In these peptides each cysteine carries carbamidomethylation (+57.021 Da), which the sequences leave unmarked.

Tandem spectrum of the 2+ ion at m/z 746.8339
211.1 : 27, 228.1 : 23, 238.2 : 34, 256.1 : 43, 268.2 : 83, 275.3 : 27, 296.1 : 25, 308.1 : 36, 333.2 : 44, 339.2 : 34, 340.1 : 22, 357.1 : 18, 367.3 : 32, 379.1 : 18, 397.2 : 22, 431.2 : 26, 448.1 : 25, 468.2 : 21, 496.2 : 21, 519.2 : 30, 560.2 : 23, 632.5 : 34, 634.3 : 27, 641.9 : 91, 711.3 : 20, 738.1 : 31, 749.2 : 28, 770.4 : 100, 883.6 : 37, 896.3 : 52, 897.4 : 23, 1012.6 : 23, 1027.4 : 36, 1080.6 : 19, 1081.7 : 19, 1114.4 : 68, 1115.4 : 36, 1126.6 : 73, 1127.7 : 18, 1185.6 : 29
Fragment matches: b2 = 211.1, b3 = 308.1, y2 = 333.2, b4 = 379.1, b5-H2O = 448.1, y3 = 519.2, y4 = 634.3, y10++ = 641.9, prec-H2O++ = 738.1, y5 = 749.2, y6 = 896.3, y6 iso1 = 897.4, y7 = 1027.4, y8 = 1114.4, y8 iso1 = 1115.4, y9 = 1185.6
Top hit: [-17.0265]-QVPASMFDDWWK (confidence 99%)
Molecular formula: C71H93N15O19S | Bonds covered: 9 of 11 | From protein: NH(3)-dependent NAD(+) synthetase (nadE, P08164) | Organism: Bacillus subtilis | Neutral mass: 1491.653 Da | Residues the ladder does not order: Q1-V2, W11-K12

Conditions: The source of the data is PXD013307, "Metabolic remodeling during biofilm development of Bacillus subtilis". The sample was obtained from Bacillus subtilis subsp. subtilis NCIB 3610 = ATCC 6051 = DSM 10. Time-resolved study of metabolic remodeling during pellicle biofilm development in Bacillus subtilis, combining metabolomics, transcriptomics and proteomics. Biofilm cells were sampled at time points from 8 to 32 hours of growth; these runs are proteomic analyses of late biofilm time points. Sample conditions: strain: NCIB 3610; material: pellicle biofilm cells; time: 28 h. The proteins had been digested by trypsin. Fragmented using HCD. Fragment tolerance: 0.5 m/z.